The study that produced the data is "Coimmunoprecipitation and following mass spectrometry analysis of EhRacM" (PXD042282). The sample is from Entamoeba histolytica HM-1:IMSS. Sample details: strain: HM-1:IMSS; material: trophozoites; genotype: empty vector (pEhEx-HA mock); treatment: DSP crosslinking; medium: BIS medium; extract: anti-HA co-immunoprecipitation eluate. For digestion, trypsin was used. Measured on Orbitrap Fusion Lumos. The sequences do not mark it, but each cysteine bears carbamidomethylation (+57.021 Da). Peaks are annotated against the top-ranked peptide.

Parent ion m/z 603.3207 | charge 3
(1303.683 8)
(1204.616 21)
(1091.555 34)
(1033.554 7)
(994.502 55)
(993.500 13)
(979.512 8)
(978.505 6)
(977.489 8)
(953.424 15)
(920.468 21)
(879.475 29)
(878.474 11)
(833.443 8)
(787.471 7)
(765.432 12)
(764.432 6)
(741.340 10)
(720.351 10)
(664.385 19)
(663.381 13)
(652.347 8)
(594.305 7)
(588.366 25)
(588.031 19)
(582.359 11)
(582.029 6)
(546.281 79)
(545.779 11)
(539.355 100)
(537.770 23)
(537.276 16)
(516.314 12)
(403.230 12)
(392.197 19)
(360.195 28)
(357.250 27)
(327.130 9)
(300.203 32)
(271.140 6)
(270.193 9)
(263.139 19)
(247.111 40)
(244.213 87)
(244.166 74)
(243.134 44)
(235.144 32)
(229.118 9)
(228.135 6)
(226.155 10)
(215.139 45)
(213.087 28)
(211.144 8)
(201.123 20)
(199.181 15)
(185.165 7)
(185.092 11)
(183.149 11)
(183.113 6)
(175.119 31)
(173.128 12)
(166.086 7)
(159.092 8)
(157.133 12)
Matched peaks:
  215.139 a2
  243.134 b2
  594.305 y11-NH3++
  652.347 y12++
  720.351 y6
  833.443 y7
  920.468 y8
  1033.554 y9
  1204.616 y11
  1303.683 b12
Call: LEVYVGNLSLNTDKDK
Estimated probability: 0.90
Cleavages seen: 8 of 15
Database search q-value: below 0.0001
Precursor neutral mass: 1806.940 Da
Residues whose order the peaks leave open: L1-E2, V3-Y4, G6-N7, N11-T12, D13-K16
Likely interfering peptide: IPDNTFILDR/2 at m/z 602.32, with y1 175.119, b2 211.144, y3 403.230, y4 516.314, y5 663.381, y6 764.432, y7 878.474, y8 993.500